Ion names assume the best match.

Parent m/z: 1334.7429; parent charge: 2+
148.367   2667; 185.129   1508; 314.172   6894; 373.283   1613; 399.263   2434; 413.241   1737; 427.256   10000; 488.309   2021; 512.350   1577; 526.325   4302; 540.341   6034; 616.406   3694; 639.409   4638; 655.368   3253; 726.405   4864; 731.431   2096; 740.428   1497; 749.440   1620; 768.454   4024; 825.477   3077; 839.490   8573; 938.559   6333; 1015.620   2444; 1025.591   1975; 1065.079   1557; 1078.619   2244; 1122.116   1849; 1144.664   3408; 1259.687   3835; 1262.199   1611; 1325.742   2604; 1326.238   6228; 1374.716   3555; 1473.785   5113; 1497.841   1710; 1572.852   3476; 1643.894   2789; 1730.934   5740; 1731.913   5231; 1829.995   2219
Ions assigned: 373.283: y3 +LIK | 488.309: y4 +D | 616.406: y5 +K | 731.431: y6 +D | 1015.620: y9 +GKV | 1144.664: y10 +E | 1259.687: y11 +D | 1374.716: y12 +D | 1473.785: y13 +V | 1572.852: y14 +V | 1643.894: y15 +A | 1730.934: y16 +S | 1829.995: y17 +V | 1065.079: y20^2 +VEA | 185.129: b2 +LA | 314.172: b3 +E | 427.256: b4 +I | 540.341: b5 +I | 639.409: b6 +V | 768.454: b7 +E | 839.490: b8 +A | 938.559: b9 +V | 1025.591: b10 +S | 1078.619: b11-18 | 399.263: a4 | 512.350: a5 | 1325.742: prec-18^2 | 1326.238: prec-17^2 | 413.241: internal IVEA
Peptide: LAEIIVEAVSAVVDDEGKVDKDLIK
Probability correct: 0.99
Modifications: none | Formula: C118H202N28O41 | Calculated mass: 2667.4582 Da | Error: +4.9 ppm | Explained intensity: 78% | Bond coverage: 19 of 24 | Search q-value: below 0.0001 | Observed mass: 2667.471 Da

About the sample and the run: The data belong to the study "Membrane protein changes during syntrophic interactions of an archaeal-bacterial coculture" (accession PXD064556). The study's record names Nitratidesulfovibrio vulgaris str. Hildenborough and Methanococcus maripaludis S2. The protease here was trypsin. Fragment spectra were generated by HCD and measured on Orbitrap Exploris 480.